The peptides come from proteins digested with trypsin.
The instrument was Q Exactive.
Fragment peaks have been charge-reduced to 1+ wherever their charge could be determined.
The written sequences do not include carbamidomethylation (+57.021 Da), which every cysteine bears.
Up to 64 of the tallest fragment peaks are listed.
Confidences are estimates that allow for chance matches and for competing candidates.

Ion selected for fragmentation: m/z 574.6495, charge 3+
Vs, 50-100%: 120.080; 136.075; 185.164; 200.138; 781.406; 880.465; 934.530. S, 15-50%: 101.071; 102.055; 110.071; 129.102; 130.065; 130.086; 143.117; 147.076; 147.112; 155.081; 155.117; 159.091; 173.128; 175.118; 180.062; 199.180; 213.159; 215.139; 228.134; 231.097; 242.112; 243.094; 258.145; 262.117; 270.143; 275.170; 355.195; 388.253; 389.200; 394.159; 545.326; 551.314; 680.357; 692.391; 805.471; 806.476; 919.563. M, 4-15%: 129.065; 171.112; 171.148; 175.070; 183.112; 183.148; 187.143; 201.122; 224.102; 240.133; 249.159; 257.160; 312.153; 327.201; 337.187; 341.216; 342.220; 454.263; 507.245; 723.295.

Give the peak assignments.
136.075 (imm. Y), 880.465 (y7), 781.406 (y6), 129.102 (y1-18), 147.112 (y1), 130.086 (y1-17), 355.195 (internal PGSL), 242.112 (internal PGS), 258.145 (y2-17), 551.314 (y4), 680.357 (y5), 270.143 (b3-18), 147.076 (a2), 388.253 (y3), 389.200 (b4), 102.055 (imm. E), 275.170 (y2), 101.071 (imm. Q), 394.159 (internal TEY), 175.070 (b2), 257.160 (y2-18), 507.245 (internal TEYL), 224.102 (internal PGS-18), 454.263 (internal PGSLV)

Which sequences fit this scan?
- SSLTPGSLVVTEYLQK (prob. 99%)